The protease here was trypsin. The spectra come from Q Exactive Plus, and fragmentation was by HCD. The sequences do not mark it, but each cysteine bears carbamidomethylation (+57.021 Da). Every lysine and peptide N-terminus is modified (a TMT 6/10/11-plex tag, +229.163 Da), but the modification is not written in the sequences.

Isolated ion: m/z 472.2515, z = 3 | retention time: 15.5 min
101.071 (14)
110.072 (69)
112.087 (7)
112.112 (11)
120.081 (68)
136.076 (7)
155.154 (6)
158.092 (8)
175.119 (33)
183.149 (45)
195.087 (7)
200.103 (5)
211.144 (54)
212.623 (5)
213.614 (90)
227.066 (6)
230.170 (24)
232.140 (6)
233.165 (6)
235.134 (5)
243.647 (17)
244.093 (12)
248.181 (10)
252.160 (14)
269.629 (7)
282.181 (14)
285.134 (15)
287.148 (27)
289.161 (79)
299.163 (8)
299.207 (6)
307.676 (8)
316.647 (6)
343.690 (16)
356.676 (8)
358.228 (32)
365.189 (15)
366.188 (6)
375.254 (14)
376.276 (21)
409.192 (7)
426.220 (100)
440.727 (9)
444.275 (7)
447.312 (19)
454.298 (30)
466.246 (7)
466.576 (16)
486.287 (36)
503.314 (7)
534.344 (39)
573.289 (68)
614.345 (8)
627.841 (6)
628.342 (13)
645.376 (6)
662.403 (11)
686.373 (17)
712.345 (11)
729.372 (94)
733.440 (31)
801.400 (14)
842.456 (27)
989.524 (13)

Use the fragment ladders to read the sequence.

The precursor has m/z 472.2515 and charge 3+, which gives a neutral mass of 1413.733 Da.

With water plus a proton (19.018) as the starting point, the y ladder from the C-terminus reads:
y1 175.119: +156.101 = R
y2 232.140: +57.021 = G
y3 289.161: +57.021 = G
y4 426.220: +137.059 = H
y5 573.289: +147.069 = F
y6 686.373: +113.084 = L/I
y7 801.400: +115.027 = D
From the final y ion to the whole peptide (MH+): 613.34 = a gap of unknown composition

In the b series, reading runs from the N-terminus and begins at a proton (1.007):
b1 358.228: +357.221 = Q with the terminal +229.16
b2 486.287: +128.059 = Q
b3 614.345: +128.058 = Q
b4 729.372: +115.027 = D
b5 842.456: +113.084 = L/I
b6 989.524: +147.068 = F

The assignment is QQQDLFHGGR, and calculation gives its mass as 1413.732 Da. Telling L from I takes more than these masses.

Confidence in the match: 0.99
Ion assignments: 101.071 [immonium Q], 110.072 [immonium H], 112.087 [immonium R-NH3], 120.081 [immonium F], 158.092 [y_1-NH3], 175.119 [y_1], 195.087 [internal HG], 213.614 [y_4(2+)], 230.170 [intact tag], 232.140 [y_2], 244.093 [internal QD], 285.134 [internal FH], 287.148 [y_5(2+)], 289.161 [y_3], 343.690 [y_6(2+)], 358.228 [b_1], 409.192 [y_4-NH3], 426.220 [y_4], 466.246 [precursor-H2O(3+)], 466.576 [precursor-NH3(3+)], 486.287 [b_2], 573.289 [y_5], 614.345 [b_3], 686.373 [y_6], 712.345 [b_4-NH3], 729.372 [b_4], 801.400 [y_7], 842.456 [b_5], 989.524 [b_6]